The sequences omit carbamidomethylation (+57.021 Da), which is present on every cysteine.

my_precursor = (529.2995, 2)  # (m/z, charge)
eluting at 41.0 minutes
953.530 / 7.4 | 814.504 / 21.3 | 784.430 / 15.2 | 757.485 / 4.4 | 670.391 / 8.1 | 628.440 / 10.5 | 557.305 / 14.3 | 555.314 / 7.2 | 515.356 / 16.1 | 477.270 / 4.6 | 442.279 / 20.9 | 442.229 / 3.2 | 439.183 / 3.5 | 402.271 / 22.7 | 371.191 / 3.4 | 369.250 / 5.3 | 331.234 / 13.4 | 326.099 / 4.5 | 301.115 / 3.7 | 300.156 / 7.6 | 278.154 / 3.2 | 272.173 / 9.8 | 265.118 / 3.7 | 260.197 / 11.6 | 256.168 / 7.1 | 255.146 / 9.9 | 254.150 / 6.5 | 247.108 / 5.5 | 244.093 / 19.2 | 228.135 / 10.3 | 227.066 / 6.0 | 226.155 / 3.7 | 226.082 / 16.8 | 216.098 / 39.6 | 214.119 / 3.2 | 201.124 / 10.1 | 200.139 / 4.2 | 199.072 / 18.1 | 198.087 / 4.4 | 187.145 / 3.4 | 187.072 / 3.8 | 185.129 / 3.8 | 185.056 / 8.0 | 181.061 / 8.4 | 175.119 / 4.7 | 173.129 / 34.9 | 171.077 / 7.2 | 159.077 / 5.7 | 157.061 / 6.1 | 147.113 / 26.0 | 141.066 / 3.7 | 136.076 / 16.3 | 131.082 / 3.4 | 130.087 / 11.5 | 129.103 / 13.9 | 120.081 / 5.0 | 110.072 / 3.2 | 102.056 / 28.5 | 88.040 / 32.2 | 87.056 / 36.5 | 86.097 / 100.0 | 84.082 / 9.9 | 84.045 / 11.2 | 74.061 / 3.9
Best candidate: NEGELIAALK (0.99)
Mods: none | Formula: C46H80N12O16 | Calculated mass: 1056.5815 Da | Explained intensity: 57% | Cleavages seen: 8 of 9 | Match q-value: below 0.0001 | Observed mass: 1056.584 Da
Annotated peaks: 84.05 = E-H2O immonium; 84.08 = K-NH3 immonium; 86.10 = L/I immonium; 87.06 = a1; 102.06 = E immonium; 129.10 = y1-H2O; 130.09 = y1-NH3; 147.11 = y1; 159.08 = int(EG-CO); 185.13 = int(IA); 187.07 = int(EG); 216.10 = a2; 226.08 = b2-H2O; 227.07 = b2-NH3; 244.09 = b2; 260.20 = y2; 300.16 = int(GEL); 301.12 = b3; 331.23 = y3; 369.25 = int(LIAA); 402.27 = y4; 515.36 = y5; 628.44 = y6; 757.49 = y7; 814.50 = y8

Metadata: The enzyme used for digestion was trypsin. Frag. method: HCD.